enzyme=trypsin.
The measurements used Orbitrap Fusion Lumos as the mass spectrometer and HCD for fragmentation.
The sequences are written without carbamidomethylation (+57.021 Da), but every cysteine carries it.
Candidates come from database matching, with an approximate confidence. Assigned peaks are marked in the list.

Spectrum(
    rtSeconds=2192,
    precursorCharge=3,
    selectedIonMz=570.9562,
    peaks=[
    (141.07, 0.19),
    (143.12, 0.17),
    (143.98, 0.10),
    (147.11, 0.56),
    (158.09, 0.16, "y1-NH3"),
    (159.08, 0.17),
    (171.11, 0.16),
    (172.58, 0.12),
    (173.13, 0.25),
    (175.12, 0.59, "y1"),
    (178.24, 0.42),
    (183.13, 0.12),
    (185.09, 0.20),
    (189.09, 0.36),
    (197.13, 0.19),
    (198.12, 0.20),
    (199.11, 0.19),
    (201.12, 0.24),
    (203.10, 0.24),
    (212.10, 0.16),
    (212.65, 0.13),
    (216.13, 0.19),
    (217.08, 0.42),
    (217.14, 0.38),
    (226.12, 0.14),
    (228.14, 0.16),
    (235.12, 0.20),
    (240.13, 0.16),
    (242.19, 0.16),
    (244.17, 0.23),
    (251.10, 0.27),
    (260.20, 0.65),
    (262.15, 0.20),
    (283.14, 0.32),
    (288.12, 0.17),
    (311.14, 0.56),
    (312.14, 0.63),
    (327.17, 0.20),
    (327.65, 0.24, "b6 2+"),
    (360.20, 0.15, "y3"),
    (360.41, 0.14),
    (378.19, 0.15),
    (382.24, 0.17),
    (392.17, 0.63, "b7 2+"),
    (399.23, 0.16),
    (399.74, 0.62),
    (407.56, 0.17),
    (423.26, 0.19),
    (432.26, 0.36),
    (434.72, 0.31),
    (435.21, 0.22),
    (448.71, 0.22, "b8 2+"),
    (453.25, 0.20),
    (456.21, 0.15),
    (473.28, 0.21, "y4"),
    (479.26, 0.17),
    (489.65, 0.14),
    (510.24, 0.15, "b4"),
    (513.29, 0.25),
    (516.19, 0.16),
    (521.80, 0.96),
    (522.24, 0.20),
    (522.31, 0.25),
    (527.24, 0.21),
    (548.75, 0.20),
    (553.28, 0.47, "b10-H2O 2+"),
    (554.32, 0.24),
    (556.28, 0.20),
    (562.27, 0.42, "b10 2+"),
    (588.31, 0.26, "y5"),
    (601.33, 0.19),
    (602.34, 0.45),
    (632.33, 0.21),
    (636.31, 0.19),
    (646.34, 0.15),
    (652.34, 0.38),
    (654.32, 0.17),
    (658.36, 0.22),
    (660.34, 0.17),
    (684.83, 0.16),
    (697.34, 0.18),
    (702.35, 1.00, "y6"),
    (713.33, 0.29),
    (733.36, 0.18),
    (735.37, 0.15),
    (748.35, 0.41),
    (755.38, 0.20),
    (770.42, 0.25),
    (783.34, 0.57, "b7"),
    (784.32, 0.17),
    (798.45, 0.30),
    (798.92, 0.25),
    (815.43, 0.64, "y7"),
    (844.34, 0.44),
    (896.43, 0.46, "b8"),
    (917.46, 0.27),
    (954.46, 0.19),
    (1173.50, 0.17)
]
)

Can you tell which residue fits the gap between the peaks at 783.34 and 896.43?
Gap: 113.09 | Match: leucine or isoleucine (L/I) | Residue mass: 113.08

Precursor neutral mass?
Using (m/z − 1.00728) × 3, the mass is 1709.847 Da.

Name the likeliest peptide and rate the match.
DRTHGSEIINDLQGR
Reliability: confident